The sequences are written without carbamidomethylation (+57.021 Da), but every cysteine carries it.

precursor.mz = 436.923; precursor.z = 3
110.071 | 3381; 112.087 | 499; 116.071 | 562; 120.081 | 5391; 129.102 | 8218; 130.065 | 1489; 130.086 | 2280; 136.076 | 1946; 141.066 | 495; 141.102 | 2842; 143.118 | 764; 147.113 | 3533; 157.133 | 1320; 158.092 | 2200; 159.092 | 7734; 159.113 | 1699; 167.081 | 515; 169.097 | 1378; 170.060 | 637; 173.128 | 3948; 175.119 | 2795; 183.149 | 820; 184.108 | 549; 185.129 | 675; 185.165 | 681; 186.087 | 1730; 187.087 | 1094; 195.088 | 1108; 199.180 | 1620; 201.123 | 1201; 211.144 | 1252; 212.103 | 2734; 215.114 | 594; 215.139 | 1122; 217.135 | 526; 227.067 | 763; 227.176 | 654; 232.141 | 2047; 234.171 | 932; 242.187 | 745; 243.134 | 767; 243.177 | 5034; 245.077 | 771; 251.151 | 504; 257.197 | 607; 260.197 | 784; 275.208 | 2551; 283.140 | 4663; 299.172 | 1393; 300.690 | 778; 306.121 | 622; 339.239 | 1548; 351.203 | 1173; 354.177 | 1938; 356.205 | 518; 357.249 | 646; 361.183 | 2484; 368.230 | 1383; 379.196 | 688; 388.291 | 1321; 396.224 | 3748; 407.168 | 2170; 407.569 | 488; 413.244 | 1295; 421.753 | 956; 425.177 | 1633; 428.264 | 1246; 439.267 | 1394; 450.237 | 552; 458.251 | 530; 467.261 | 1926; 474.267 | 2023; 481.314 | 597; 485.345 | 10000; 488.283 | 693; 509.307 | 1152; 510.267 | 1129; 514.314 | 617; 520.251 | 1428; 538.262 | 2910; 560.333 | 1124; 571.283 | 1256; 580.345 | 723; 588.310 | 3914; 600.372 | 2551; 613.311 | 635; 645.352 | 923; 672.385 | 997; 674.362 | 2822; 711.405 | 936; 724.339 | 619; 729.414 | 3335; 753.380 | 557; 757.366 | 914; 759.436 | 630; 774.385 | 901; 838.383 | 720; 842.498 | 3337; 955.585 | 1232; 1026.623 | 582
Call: APNALLEDPLKK, probability 99%
Share of listed intensity explained: 43%
Bonds covered: 10 of 11
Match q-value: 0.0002
Observed mass: 1307.747 Da
Annotation: 129.102 -> y1-H2O | 130.086 -> y1-NH3 | 141.102 -> a2 | 147.113 -> y1 | 169.097 -> b2 | 243.177 -> y4^2+ | 257.197 -> y2-H2O | 275.208 -> y2 | 283.140 -> b3 | 299.172 -> internal NAL | 300.690 -> y5^2+ | 339.239 -> internal PLK | 354.177 -> b4 | 356.205 -> y6-H2O^2+ | 388.291 -> y3 | 396.224 -> internal PNAL | 413.244 -> y7-NH3^2+ | 421.753 -> y7^2+ | 439.267 -> a5 | 450.237 -> b5-NH3 | 467.261 -> b5 | 485.345 -> y4 | 509.307 -> internal PNALL | 580.345 -> b6 | 600.372 -> y5 | 711.405 -> y6-H2O | 729.414 -> y6 | 842.498 -> y7 | 955.585 -> y8 | 1026.623 -> y9
Another precursor seems to contribute: HGETLWNIEGR, charge 3, m/z 437.89; its peaks: 175.119 -> y1 | 195.088 -> b2 | 232.141 -> y2 | 361.183 -> y3 | 425.177 -> b4 | 474.267 -> y4 | 538.262 -> b5 | 588.310 -> y5 | 724.339 -> b6 | 774.385 -> y6 | 838.383 -> b7

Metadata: Enzymatic digestion was performed using trypsin. Which instrument and fragmentation? Orbitrap Exploris 480 and HCD.